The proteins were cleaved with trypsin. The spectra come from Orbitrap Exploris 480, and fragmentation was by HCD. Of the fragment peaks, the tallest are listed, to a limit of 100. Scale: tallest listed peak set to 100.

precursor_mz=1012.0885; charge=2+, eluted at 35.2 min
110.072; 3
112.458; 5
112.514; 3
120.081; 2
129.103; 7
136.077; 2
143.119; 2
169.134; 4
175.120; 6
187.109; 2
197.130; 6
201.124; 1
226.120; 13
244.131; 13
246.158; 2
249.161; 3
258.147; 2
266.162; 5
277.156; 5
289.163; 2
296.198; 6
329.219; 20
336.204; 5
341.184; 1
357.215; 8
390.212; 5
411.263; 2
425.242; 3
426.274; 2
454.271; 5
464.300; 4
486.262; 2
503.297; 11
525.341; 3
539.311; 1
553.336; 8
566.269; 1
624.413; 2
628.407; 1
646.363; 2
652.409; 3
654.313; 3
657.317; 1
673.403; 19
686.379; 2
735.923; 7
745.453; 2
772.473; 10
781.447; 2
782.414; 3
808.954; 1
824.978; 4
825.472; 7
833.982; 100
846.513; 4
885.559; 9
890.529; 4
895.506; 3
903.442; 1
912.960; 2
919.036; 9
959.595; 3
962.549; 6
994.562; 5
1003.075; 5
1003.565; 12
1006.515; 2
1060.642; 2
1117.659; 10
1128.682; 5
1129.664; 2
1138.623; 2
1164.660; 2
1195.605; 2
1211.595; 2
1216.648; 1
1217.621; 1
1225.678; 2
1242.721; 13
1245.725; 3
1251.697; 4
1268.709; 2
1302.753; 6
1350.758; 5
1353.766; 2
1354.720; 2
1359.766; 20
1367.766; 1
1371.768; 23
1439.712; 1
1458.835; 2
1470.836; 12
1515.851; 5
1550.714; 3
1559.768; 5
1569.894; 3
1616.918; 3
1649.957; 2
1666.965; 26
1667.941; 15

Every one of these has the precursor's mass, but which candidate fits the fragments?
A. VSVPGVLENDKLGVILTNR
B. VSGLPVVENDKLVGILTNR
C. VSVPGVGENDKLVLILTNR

B fits best.

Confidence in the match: firm, 99%
Annotation: internal PV-CO (169.134) | y1 (175.120) | b2 (187.109) | internal PV (197.130) | b3-H2O (226.120) | b3 (244.131) | internal SGL (258.147) | y2 (289.163) | internal PVV (296.198) | a4 (329.219) | b4 (357.215) | y3 (390.212) | internal PVVE (425.242) | a5 (426.274) | b5 (454.271) | y4 (503.297) | a6 (525.341) | b6 (553.336) | a7 (624.413) | b7 (652.409) | internal PVVEND (654.313) | y6 (673.403) | y12++ (686.379) | y13++ (735.923) | y7 (772.473) | b8 (781.447) | y15-H2O++ (824.978) | y15-NH3++ (825.472) | y15++ (833.982) | y8 (885.559) | y16++ (890.529) | b9 (895.506) | y17++ (919.036) | y18++ (962.549) | p-H2O++ (1003.075) | p-NH3++ (1003.565) | y10 (1128.682) | b11 (1138.623) | y11 (1242.721) | b12 (1251.697) | b13 (1350.758) | y12-H2O (1353.766) | y12 (1371.768) | y13 (1470.836) | y14 (1569.894) | b16-NH3 (1616.918) | y15 (1666.965)
Likely co-fragmented peptide: IYMTGVGGQGTLTATTLLAR (2+), giving y2 (246.158) | b2 (277.156) | b5 (566.269) | y8 (846.513) | y9 (959.595) | y10 (1060.642) | y11 (1117.659) | y12 (1245.725) | y13 (1302.753) | y14 (1359.766) | y15 (1458.835) | y16 (1515.851)